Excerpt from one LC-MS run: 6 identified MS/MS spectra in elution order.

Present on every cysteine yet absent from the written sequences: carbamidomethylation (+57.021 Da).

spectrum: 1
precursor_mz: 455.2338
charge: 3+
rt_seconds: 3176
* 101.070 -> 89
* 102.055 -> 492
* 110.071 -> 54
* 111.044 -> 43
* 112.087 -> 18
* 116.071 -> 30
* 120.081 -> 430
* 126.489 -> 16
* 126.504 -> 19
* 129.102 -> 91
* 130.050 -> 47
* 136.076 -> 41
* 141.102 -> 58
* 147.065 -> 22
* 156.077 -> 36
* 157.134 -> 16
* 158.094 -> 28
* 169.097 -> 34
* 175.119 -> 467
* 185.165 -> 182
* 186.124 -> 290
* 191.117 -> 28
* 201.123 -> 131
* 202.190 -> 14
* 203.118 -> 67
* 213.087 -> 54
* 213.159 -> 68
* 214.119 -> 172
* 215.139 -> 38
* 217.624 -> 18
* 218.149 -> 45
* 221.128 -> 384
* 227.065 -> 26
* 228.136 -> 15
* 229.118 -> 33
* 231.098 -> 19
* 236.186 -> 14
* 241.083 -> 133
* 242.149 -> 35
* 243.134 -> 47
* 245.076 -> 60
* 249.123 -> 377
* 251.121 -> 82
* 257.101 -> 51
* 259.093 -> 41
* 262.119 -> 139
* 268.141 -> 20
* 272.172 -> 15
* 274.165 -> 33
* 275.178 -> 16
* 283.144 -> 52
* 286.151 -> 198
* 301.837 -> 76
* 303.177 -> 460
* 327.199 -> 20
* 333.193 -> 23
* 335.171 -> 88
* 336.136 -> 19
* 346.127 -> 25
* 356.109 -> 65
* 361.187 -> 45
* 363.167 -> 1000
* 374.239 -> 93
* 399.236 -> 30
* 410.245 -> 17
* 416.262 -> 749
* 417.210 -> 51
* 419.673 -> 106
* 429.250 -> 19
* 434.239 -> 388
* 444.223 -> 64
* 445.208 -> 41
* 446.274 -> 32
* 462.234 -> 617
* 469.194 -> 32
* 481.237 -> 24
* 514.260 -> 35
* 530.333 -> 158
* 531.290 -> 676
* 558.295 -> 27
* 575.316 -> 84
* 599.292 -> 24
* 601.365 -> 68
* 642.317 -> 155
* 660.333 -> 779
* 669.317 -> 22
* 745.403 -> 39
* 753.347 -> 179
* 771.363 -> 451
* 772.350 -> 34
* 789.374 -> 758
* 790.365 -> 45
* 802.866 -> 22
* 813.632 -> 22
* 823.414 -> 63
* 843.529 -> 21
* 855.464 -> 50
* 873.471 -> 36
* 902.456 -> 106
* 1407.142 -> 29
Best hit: TFNVIEEDLQR [0.99]
Precursor error: +1.2 ppm; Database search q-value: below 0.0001; Order not shown by the fragments: T1-F2
Peak identities: 101.070 imm Q, 102.055 imm E, 112.087 imm R-17, 120.081 imm F, 158.094 y1-17, 175.119 y1, 185.165 VI-28 internal, 186.124 NV-28 internal, 201.123 DL-28 internal, 213.159 VI internal, 214.119 NV internal, 215.139 IE-28 internal, 221.128 a2, 227.065 ED-18 internal, 229.118 DL internal, 231.098 EE-28 internal, 241.083 EE-18 internal, 242.149 LQ internal, 243.134 IE internal, 245.076 ED internal, 249.123 b2, 259.093 EE internal, 262.119 FN internal, 286.151 y2-17, 303.177 y2, 335.171 a3, 361.187 FNV internal, 363.167 b3, 399.236 y3-17, 416.262 y3, 434.239 a4, 444.223 b4-18, 445.208 b4-17, 462.234 b4, 514.260 y4-17, 531.290 y4, 558.295 y9(2+), 575.316 b5, 642.317 y5-18, 660.333 y5, 771.363 y6-18, 772.350 y6-17, 789.374 y6, 902.456 y7

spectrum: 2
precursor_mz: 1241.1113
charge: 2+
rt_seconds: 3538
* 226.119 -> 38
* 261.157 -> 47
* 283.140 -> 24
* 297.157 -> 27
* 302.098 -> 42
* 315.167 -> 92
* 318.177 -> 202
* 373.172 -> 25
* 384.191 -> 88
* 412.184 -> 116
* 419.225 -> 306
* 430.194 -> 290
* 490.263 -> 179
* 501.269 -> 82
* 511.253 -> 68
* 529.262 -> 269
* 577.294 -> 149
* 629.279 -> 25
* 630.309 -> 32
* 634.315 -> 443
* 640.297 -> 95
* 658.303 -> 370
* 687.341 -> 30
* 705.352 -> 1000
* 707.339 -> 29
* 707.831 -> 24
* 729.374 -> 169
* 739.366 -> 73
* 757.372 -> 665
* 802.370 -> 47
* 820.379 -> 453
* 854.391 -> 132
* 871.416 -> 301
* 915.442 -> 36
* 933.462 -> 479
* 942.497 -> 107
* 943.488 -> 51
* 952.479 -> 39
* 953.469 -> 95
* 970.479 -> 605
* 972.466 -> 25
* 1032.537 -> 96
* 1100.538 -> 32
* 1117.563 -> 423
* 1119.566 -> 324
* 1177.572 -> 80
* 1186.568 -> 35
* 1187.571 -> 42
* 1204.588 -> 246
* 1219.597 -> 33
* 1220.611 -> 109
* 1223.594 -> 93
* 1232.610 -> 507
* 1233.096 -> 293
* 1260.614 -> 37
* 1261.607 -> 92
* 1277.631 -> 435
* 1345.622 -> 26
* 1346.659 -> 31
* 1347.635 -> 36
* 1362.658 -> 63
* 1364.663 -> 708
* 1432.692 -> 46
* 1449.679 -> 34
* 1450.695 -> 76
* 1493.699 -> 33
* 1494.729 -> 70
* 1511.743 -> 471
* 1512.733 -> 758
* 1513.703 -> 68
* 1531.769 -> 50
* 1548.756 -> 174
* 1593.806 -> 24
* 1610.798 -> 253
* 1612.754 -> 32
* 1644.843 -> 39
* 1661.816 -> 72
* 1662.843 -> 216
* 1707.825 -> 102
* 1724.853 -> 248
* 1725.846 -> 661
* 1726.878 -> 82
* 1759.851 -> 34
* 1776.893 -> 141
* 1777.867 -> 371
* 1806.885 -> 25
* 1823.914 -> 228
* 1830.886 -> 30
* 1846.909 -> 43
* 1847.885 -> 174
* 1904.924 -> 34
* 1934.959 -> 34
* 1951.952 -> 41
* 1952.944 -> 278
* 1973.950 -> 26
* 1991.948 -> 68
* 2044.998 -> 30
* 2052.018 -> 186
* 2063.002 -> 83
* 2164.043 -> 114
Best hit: KGEDVEVNVFSGTSVLDAGSATGNK [0.99]
Precursor error: +2.0 ppm; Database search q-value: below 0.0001; Order not shown by the fragments: K1-E3, N24-K25
Peak identities: 261.157 y2, 297.157 b3-18, 302.098 GED internal, 315.167 b3, 318.177 y3, 412.184 b4-18, 419.225 y4, 430.194 b4, 490.263 y5, 501.269 a5, 511.253 b5-18, 529.262 b5, 577.294 y6, 630.309 y14-18(2+), 634.315 y7, 640.297 b6-18, 658.303 b6, 687.341 y8-18, 705.352 y8, 729.374 a7, 739.366 b7-18, 757.372 b7, 802.370 y9-18, 820.379 y9, 854.391 b8-17, 871.416 b8, 915.442 y10-18, 933.462 y10, 952.479 b9-18, 953.469 b9-17, 970.479 b9, 1032.537 y11, 1100.538 b10-17, 1117.563 b10, 1119.566 y12, 1186.568 b11-18, 1187.571 b11-17, 1204.588 b11, 1220.611 y13, 1232.610 p-17(2+), 1260.614 y14-17, 1261.607 b12, 1277.631 y14, 1345.622 b13-17, 1346.659 y15-18, 1347.635 y15-17, 1362.658 b13, 1364.663 y15, 1449.679 b14, 1511.743 y16, 1548.756 b15, 1610.798 y17, 1707.825 y18-17, 1724.853 y18, 1759.851 b17-17, 1806.885 y19-17, 1823.914 y19, 1830.886 b18-17, 1847.885 b18, 1904.924 b19, 1934.959 y20-18, 1952.944 y20, 1973.950 b20-18, 1991.948 b20, 2044.998 b21-18, 2052.018 y21, 2063.002 b21, 2164.043 b22

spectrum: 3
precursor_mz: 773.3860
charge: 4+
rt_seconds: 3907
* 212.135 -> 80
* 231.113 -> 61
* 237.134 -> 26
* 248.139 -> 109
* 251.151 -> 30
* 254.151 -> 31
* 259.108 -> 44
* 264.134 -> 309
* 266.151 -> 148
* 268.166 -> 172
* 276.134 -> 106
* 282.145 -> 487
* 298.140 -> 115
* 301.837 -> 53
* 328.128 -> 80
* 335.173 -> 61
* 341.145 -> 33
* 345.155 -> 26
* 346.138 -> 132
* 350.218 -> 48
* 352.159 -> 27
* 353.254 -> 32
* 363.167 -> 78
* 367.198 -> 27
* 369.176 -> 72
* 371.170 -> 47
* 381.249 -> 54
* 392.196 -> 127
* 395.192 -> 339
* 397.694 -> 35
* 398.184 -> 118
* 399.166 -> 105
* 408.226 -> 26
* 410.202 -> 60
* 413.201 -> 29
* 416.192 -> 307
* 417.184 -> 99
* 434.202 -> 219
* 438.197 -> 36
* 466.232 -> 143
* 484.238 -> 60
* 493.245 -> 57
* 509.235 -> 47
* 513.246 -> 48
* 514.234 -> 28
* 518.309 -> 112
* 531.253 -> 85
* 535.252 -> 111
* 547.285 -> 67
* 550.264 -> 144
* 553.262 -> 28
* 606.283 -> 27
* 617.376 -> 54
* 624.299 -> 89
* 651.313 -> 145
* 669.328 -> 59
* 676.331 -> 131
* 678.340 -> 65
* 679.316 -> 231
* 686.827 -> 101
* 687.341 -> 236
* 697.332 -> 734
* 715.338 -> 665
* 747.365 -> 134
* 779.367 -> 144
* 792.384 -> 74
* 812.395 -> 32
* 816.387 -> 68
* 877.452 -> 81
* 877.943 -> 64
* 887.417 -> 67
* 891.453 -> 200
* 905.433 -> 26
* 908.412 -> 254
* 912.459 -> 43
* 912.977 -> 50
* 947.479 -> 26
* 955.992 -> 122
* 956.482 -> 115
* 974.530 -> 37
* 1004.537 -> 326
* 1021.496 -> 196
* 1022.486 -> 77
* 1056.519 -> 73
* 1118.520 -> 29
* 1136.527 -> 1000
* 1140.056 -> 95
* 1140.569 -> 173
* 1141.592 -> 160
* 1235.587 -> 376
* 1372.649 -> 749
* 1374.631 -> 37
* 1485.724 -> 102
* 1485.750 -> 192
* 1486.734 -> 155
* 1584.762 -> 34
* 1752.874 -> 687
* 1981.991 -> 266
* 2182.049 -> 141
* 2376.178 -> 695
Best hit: QFSAPPSPPAEASAPAVIHVDIEQTGTGGMK [0.99]
Precursor error: +0.7 ppm; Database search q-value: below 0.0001; Order not shown by the fragments: Q1-F2, P6-S7, A10-E11, P15-V17, G29-K31
Peak identities: 237.134 HV internal, 248.139 a2, 251.151 IH internal, 259.108 b2-17, 264.134 PPS-18 internal, 266.151 APP internal, 268.166 PAV internal, 276.134 b2, 282.145 PPS internal, 298.140 PAE internal, 335.173 y3, 345.155 b3-18, 346.138 b3-17, 350.218 VIH internal, 352.159 HVD internal, 363.167 b3, 369.176 PAEA internal, 381.249 PAVI internal, 392.196 y4, 395.192 PPAE internal, 416.192 b4-18, 417.184 b4-17, 434.202 b4, 466.232 PPAEA internal, 493.245 y5, 513.246 b5-18, 514.234 b5-17, 518.309 PAVIH internal, 531.253 b5, 547.285 PPSPPA internal, 550.264 y6, 553.262 PPAEAS internal, 617.376 PAVIHV internal, 651.313 y7, 686.827 y13(2+), 687.341 a7, 697.332 b7-18, 715.338 b7, 779.367 y8, 812.395 b8, 908.412 y9, 912.459 y18(2+), 947.479 y19-17(2+), 955.992 y19(2+), 1021.496 y10, 1118.520 y11-18, 1136.527 y11, 1140.056 y23(2+), 1235.587 y12, 1372.649 y13, 1485.724 y14, 1486.734 y14 13C, 1752.874 y17, 1981.991 y20, 2182.049 y22, 2376.178 y24

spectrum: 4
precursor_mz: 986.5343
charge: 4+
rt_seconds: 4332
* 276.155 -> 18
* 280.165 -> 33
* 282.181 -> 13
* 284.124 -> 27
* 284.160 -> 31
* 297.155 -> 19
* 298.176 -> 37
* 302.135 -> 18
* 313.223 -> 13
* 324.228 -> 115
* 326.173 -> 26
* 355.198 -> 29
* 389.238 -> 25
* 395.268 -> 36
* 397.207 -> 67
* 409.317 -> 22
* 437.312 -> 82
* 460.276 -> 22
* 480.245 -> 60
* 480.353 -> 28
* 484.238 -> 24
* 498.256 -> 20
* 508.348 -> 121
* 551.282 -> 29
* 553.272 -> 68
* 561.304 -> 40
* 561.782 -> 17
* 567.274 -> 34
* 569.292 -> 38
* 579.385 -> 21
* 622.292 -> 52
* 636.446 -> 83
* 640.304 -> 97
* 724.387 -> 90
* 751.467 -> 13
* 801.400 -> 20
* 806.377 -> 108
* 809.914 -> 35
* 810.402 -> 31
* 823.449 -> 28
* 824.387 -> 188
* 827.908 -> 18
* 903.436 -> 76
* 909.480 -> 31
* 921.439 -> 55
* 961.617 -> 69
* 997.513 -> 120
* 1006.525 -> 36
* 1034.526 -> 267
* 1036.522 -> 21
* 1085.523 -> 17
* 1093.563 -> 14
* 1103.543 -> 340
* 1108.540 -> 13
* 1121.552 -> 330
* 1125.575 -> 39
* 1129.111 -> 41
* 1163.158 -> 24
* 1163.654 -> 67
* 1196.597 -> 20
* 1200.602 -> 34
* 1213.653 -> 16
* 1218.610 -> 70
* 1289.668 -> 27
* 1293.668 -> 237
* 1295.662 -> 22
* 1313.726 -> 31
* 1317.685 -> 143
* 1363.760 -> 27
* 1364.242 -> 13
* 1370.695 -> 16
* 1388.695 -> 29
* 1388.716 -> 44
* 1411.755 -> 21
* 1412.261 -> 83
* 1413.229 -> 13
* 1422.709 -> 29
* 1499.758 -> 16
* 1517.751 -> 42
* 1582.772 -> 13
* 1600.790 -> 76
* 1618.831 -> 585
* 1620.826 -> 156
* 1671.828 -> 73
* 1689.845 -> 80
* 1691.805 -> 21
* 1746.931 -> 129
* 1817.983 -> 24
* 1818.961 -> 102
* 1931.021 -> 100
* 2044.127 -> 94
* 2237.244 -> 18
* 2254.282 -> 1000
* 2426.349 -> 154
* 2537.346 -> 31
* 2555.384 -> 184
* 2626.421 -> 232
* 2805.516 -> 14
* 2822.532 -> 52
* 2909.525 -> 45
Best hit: ATAAHTSPSPISPVAETAPIILAKPVEPAQSSVYTALEK [0.99]
Precursor error: +2.3 ppm; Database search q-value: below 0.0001; Order not shown by the fragments: A1-T6, P8-S9, P19-I20, P25-V26, Y34-T35, E38-K39
Peak identities: 276.155 y2, 280.165 SPI-18 internal, 282.181 API internal, 284.124 AET-18 internal, 284.160 SPV internal, 297.155 b4-18, 298.176 SPI internal, 302.135 AET internal, 313.223 LAK internal, 324.228 PII internal, 326.173 PVE internal, 355.198 SPVA internal, 389.238 y3, 395.268 APII internal, 397.207 PVAE internal, 437.312 PIIL internal, 460.276 y4, 498.256 PVAET internal, 508.348 PIILA internal, 553.272 b6, 569.292 PVAETA internal, 622.292 b7-18, 636.446 PIILAK internal, 640.304 b7, 724.387 y6, 801.400 y15-17(2+), 806.377 b9-18, 809.914 b17(2+), 823.449 y7, 824.387 b9, 903.436 b10-18, 909.480 y17(2+), 921.439 b10, 997.513 y9, 1006.525 a11, 1034.526 b11, 1093.563 a12, 1103.543 b12-18, 1108.540 y10-17, 1121.552 b12, 1125.575 y10, 1163.158 b24(2+), 1196.597 y11, 1200.602 b13-18, 1218.610 b13, 1293.668 y12, 1313.726 y25(2+), 1317.685 b14, 1370.695 b15-18, 1388.716 b15, 1411.755 y27(2+), 1422.709 y13, 1499.758 b16-18, 1517.751 b16, 1600.790 b17-18, 1618.831 b17, 1671.828 b18-18, 1689.845 b18, 1746.931 y16, 1817.983 y17, 1931.021 y18, 2044.127 y19, 2237.244 y21-17, 2254.282 y21, 2426.349 y23, 2537.346 y24-18, 2555.384 y24, 2626.421 y25, 2805.516 y27-17, 2822.532 y27

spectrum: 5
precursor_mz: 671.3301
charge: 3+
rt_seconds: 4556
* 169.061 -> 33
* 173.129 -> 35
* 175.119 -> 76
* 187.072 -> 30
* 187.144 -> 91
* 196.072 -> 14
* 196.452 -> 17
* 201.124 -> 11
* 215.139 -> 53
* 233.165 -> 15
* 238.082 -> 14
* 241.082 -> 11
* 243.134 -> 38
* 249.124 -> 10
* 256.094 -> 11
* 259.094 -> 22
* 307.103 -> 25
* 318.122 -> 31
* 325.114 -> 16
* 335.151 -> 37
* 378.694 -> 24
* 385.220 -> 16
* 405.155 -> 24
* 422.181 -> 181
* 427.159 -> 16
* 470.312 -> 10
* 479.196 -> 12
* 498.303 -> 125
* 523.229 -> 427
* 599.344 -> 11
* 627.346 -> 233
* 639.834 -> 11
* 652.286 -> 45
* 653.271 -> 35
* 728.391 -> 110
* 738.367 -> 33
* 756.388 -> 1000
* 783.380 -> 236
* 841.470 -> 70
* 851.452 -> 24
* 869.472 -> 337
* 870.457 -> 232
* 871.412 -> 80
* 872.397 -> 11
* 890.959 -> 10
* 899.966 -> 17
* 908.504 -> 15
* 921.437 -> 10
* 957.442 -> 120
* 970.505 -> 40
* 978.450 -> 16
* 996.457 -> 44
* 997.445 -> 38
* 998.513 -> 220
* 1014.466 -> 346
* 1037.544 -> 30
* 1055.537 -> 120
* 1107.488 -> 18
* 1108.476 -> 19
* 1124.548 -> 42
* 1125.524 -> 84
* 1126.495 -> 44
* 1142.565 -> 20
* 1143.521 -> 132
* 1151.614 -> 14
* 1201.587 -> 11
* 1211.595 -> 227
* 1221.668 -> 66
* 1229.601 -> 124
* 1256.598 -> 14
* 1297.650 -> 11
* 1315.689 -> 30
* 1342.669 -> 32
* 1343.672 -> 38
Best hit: RDLLEEIEGSSLFTSCR [0.99]
Precursor error: +0.2 ppm; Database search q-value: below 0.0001; Order not shown by the fragments: R1-L3, L12-F13
Peak identities: 169.061 EG-18 internal, 173.129 SL-28 internal, 175.119 y1, 187.072 EG internal, 201.124 SL internal, 215.139 LE-28 internal, 241.082 EE-18 internal, 243.134 LE internal, 249.124 FT internal, 259.094 EE internal, 318.122 y2-17, 335.151 y2, 378.694 b6(2+), 385.220 b3, 405.155 y3-17, 422.181 y3, 498.303 b4, 523.229 y4, 627.346 b5, 652.286 y5-18, 653.271 y5-17, 728.391 a6, 756.388 b6, 783.380 y6, 869.472 b7, 957.442 y8, 996.457 y9-18, 997.445 y9-17, 998.513 b8, 1014.466 y9, 1055.537 b9, 1124.548 b10-18, 1142.565 b10, 1211.595 b11-18, 1229.601 b11, 1256.598 y11

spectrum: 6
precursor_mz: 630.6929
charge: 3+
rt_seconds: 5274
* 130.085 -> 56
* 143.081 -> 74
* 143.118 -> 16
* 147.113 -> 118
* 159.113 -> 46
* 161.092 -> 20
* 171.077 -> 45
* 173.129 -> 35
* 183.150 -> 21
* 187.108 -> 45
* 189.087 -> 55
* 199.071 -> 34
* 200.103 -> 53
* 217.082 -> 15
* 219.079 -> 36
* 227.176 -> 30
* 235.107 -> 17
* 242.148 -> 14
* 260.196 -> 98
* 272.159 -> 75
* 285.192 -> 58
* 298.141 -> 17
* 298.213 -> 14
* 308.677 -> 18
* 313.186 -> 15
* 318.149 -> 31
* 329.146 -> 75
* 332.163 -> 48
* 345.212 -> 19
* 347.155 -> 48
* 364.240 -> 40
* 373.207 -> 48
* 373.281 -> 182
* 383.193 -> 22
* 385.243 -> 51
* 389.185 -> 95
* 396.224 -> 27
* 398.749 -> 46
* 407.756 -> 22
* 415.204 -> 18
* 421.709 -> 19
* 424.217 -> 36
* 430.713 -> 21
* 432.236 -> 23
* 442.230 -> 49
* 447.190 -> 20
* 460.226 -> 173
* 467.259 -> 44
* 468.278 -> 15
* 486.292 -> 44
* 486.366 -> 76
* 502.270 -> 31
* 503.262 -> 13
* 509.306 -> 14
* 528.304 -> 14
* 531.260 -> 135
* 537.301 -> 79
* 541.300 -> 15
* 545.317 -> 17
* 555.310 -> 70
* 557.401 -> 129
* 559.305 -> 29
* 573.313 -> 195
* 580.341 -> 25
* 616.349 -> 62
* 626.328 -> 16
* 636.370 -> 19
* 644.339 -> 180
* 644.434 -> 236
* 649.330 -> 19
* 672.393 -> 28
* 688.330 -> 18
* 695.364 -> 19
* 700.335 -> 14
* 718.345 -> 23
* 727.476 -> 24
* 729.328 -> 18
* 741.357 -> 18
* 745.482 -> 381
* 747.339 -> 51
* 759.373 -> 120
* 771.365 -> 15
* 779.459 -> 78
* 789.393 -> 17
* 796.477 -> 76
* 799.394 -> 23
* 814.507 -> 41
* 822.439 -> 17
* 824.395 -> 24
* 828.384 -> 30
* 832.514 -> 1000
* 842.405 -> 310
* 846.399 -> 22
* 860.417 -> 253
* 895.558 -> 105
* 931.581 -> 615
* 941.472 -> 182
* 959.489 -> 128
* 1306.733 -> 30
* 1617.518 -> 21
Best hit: AAGLM[+15.9949]AIDTVVSTSAILIK [0.99]
Precursor error: +1.3 ppm; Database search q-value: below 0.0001; Order not shown by the fragments: none
Peak identities: 130.085 y1-17, 143.081 b2, 147.113 y1, 159.113 VS-28 internal, 161.092 ST-28 internal, 171.077 ST-18 internal, 187.108 VS internal, 189.087 ST internal, 199.071 DT-18 internal, 200.103 b3, 217.082 DT internal, 219.079 M[+15.9949]A internal, 227.176 IL internal, 242.148 AGL internal, 260.196 y2, 272.159 SAI internal, 285.192 a4, 298.213 AIL internal, 313.186 b4, 318.149 GLM[+15.9949] internal, 332.163 LM[+15.9949]A internal, 347.155 STSA internal, 364.240 y7-18(2+), 373.207 TSAI internal, 373.281 y3, 385.243 SAIL internal, 389.185 AGLM[+15.9949] internal, 396.224 b5-64, 407.756 y8-18(2+), 447.190 M[+15.9949]AID internal, 460.226 b5, 467.259 b6-64, 486.366 y4, 503.262 a6, 531.260 b6, 557.401 y5, 580.341 b7-64, 616.349 a7, 626.328 b7-18, 644.339 b7, 644.434 y6, 727.476 y7-18, 741.357 b8-18, 745.482 y7, 759.373 b8, 814.507 y8-18, 832.514 y8, 842.405 b9-18, 860.417 b9, 931.581 y9, 941.472 b10-18, 959.489 b10

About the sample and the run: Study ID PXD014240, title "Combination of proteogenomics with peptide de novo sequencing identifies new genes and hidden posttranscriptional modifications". Species: Sordaria macrospora. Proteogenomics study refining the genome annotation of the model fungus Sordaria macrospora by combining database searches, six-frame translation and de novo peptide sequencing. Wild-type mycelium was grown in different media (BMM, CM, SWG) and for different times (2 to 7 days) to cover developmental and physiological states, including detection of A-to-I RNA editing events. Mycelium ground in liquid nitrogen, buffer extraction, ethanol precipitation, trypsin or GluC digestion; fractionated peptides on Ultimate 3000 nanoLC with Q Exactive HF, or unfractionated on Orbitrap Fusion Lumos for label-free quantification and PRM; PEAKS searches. Sample details: strain: R19027 (wild type); genotype: wild type; genome: PRJNA391581; material: mycelium; time: 7 days; medium: BMM liquid medium; method: trypsin digestion, pH 8. The protease here was trypsin.